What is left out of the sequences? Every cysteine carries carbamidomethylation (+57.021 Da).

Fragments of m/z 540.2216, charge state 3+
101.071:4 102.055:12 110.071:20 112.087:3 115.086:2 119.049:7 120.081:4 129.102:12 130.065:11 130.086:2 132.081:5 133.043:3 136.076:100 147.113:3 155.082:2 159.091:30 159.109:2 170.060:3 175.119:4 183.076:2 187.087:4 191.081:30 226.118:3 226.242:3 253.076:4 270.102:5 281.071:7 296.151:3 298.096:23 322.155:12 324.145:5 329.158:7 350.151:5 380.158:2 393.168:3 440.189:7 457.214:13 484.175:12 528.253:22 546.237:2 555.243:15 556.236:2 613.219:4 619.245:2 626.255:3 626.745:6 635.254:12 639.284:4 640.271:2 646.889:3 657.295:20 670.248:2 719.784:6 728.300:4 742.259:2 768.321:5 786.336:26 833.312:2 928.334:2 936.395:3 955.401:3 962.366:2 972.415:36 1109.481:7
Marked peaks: y1 +R at 175.119 | y3 +N[Ammonia-loss]G at 329.158 | y4 +Q at 457.214 | y5 +A at 528.253 | y6 +E at 657.295 | y7 +E at 786.336 | y8 +W at 972.415 | y9 +H at 1109.481 | y9^2 at 555.243 | y10^2 +C at 635.254 | y11^2 +W at 728.300 | b2 +YW at 350.151 | b5 +CHW at 833.312 | b6 +E at 962.366 | y4-NH3 at 440.189 | y6-H2O at 639.284 | y6-NH3 at 640.271 | y7-H2O at 768.321 | y8-NH3 at 955.401 | y9-H2O^2 at 546.237 | y10-H2O^2 at 626.255 | y10-NH3^2 at 626.745 | y11-NH3^2 at 719.784 | a2 at 322.155 | internal CH-CO at 270.102 | internal HW-CO at 296.151 | internal CH at 298.096 | internal HW at 324.145 | internal WCH at 484.175 | internal CHWE at 613.219 | imm Q at 101.071 | imm E at 102.055 | imm H at 110.071 | imm R-NH3 at 112.087 | imm C(cam) at 133.043 | imm Y at 136.076 | imm W at 159.091
Possible sequences: {"YWCHWEEAQN[Ammonia-loss]GR": "fair"}

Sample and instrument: Protease for the digest: trypsin. Data were collected on Orbitrap Exploris 480.